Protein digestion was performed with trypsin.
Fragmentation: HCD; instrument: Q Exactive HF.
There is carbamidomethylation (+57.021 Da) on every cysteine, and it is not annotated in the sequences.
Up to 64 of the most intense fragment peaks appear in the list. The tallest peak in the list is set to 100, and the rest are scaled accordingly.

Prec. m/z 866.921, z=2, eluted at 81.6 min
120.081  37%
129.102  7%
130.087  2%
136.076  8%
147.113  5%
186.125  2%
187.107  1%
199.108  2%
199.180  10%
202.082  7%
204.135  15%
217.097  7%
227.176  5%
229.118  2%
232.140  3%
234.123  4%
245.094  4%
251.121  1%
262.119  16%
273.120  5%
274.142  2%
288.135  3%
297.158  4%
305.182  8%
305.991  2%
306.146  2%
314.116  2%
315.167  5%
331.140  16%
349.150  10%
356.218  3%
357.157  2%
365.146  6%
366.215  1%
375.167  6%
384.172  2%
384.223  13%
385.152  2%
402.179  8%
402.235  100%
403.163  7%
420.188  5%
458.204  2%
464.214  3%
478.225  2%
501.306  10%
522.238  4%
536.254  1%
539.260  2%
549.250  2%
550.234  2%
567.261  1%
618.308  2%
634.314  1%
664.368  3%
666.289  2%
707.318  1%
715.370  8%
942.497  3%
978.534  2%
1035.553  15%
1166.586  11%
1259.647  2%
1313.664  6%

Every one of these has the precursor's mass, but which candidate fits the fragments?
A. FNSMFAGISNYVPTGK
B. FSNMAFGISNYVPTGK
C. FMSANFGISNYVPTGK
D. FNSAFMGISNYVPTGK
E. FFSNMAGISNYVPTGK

The answer is D. Matches (b and y ions) = 10 for A, 9 for B, 8 for C, 14 for D and 8 for E.

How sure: very strong, 99%
Explained peaks:
mz,ion
147.113,y1
204.135,y2
305.182,y3
402.235,y4
501.306,y5
664.368,y6
978.534,y9
1035.553,y10
1166.586,y11
1313.664,y12
262.119,b2
349.150,b3
420.188,b4
567.261,b5
129.102,y1-H2O
130.087,y1-NH3
186.125,y2-H2O
187.107,y2-NH3
384.223,y4-H2O
245.094,b2-NH3
331.140,b3-H2O
402.179,b4-H2O
403.163,b4-NH3
549.250,b5-H2O
550.234,b5-NH3
234.123,a2
539.260,a5
199.108,PT internal
202.082,NS internal
273.120,NSA internal
288.135,SAF-H2O internal
297.158,ISN-H2O internal
306.146,SAF internal
315.167,ISN internal
365.146,SNY internal
464.214,SNYV internal
120.081,F immonium
136.076,Y immonium